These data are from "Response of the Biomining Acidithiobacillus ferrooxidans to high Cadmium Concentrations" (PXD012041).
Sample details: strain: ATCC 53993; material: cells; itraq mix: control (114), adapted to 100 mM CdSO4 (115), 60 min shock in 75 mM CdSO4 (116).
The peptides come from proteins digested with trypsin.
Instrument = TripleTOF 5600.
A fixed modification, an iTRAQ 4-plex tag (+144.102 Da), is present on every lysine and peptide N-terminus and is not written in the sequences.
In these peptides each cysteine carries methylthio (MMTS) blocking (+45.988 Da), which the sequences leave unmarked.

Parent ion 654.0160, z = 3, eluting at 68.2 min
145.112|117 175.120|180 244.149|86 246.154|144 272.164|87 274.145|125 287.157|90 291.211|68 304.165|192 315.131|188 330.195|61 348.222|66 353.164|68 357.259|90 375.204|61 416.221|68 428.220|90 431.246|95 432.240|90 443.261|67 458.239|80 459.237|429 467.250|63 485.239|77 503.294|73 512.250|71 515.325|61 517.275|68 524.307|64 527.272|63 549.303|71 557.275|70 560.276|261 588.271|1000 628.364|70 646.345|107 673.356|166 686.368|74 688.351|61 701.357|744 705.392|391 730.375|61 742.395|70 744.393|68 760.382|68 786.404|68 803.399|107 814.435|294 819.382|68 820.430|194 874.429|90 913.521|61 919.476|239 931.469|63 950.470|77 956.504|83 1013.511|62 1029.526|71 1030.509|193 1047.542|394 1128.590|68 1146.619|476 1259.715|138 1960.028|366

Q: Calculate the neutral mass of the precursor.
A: M = (m/z − 1.00728) × 3 = 1959.026 Da.

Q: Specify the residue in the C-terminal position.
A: Arginine, i.e. R.

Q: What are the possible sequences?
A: EGQEIIVQVDKEER
Confidence: 99%

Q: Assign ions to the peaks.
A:
y1: 175.120
a1: 246.154
y2: 304.165
internal-GQE: 315.131
b3: 459.237
internal-DKE: 517.275
a4: 560.276
b4: 588.271
b5: 701.357
y4: 705.392
y5-NH3: 803.399
b6: 814.435
y5: 820.430
b7: 913.521
y7-H2O: 1029.526
y7-NH3: 1030.509
y7: 1047.542
y8-H2O: 1128.590
y8: 1146.619
y9: 1259.715

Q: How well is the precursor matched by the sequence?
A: The computed m/z is 654.0245; the error is therefore -13.0 ppm.

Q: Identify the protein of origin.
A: Ribonuclease E (rne, A0A2W1JZW1), residues 94 to 107 (not unique: other genes encoding it, 1).